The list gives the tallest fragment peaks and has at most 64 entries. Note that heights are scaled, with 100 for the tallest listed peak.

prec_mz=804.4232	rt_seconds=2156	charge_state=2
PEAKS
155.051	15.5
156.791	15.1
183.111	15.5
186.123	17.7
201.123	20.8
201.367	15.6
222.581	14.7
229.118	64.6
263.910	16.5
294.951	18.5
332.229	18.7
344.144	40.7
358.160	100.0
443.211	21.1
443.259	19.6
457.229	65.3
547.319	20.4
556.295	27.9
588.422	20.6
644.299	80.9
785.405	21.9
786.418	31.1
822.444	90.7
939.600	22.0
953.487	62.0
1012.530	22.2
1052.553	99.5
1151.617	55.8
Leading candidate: LDEVVVMGFASQK[Carbamidomethyl]K
Posterior probability: 60%
Other contenders: LDEVVVMGFASQKK[Carbamidomethyl] (confidence 15%); other (confidence 25%)
Assigned peaks, taking the likeliest candidate:
332.229	y2
547.319	y4
822.444	y7
953.487	y8
1052.553	y9
1151.617	y10
229.118	b2
358.160	b3
457.229	b4
556.295	b5
443.259	y3-NH3
201.123	a2
344.144	int. DEV
443.211	int. DEVV

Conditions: organism=Flavobacterium johnsoniae UW101. The sample: strain: UW101; extract: SDS-PAGE gel bands, trypsin digest. Digested with trypsin. The instrument was Orbitrap Fusion Lumos.